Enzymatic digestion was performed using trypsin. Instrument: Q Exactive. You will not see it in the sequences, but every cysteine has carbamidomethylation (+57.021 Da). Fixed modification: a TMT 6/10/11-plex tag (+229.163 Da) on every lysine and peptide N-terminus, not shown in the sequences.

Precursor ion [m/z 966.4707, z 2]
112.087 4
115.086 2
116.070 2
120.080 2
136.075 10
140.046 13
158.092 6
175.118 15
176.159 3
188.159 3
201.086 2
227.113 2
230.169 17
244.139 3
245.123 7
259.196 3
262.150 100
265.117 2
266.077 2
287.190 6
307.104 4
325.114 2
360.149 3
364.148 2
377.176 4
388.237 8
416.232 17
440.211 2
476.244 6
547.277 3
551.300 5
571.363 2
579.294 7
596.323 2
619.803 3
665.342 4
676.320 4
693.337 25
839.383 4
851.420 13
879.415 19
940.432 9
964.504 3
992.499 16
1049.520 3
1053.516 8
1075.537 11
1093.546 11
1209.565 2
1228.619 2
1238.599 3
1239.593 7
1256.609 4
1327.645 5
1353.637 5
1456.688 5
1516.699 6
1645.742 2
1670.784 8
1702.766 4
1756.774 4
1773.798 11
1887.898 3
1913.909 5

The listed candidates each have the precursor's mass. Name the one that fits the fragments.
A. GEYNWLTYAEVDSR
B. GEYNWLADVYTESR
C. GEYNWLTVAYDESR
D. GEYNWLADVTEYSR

A. How many b and y ions does each candidate match? 23 for A, 15 for B, 17 for C and 15 for D.

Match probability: 0.99
What each peak is:
* 112.087 = R-NH3 immonium
* 136.075 = Y immonium
* 158.092 = y1-NH3
* 175.118 = y1
* 201.086 = internal-AE
* 230.169 = intact tag
* 244.139 = y2-H2O
* 245.123 = y2-NH3
* 259.196 = a1
* 262.150 = y2
* 265.117 = internal-TY
* 287.190 = b1
* 360.149 = y3-NH3
* 364.148 = internal-YAE
* 377.176 = y3
* 388.237 = a2
* 416.232 = b2
* 476.244 = y4
* 551.300 = a3
* 579.294 = b3
* 665.342 = a4
* 676.320 = y6
* 693.337 = b4
* 839.383 = y7
* 851.420 = a5
* 879.415 = b5
* 940.432 = y8
* 964.504 = a6
* 992.499 = b6
* 1053.516 = y9
* 1075.537 = b7-H2O
* 1093.546 = b7
* 1228.619 = a8
* 1238.599 = b8-H2O
* 1239.593 = y10
* 1256.609 = b8
* 1327.645 = b9
* 1353.637 = y11
* 1456.688 = b10
* 1516.699 = y12
* 1645.742 = y13
* 1670.784 = b12